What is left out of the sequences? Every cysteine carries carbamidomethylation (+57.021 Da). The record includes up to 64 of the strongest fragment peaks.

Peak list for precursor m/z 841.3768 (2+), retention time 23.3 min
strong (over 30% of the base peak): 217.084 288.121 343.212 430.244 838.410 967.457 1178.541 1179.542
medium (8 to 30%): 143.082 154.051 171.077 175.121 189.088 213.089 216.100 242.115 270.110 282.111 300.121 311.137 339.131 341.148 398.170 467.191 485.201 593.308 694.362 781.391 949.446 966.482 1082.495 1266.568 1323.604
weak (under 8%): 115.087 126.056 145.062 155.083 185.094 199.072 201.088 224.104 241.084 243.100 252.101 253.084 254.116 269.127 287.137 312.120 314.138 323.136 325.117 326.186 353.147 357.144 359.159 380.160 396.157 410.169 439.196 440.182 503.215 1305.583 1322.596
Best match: SEAAGSPDQ[Deamidated]GSTYSPAR
Confidence: 0.99
Calculated mass: 1680.7227 Da | Precursor mass error: +9.7 ppm | Protein's organism: Homo sapiens | Neutral mass: 1680.739 Da | Order taken from the database: S1-E2, P15-A16
Labelled peaks: [(115.09, "int AA-CO"), (143.08, "int AA"), (145.06, "int GS"), (175.12, "y1+"), (185.09, "int SP"), (189.09, "a2+"), (199.07, "b2-H2O+"), (201.09, "int EA"), (213.09, "int PD"), (216.10, "int AGS"), (217.08, "b2+"), (224.10, "int GSP-H2O"), (242.12, "int GSP"), (270.11, "b3-H2O+"), (282.11, "int SPD-H2O"), (287.14, "int AAGS"), (288.12, "b3+"), (300.12, "int SPD"), (326.19, "y3-NH3+"), (341.15, "b4-H2O+"), (343.21, "y3+"), (357.14, "int GSPD"), (359.16, "b4+"), (398.17, "b5-H2O+"), (430.24, "y4+"), (485.20, "b6-H2O+"), (503.22, "b6+"), (593.31, "y5+"), (694.36, "y6+"), (781.39, "y7+"), (838.41, "y8+"), (949.45, "y9-H2O+"), (967.46, "y9+"), (1082.50, "y10+"), (1179.54, "y11+"), (1266.57, "y12+"), (1305.58, "y13-H2O+"), (1323.60, "y13+")]

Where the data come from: The origin of the sample is Homo sapiens. Digestion of the proteins employed trypsin. Acquired with HCD fragmentation.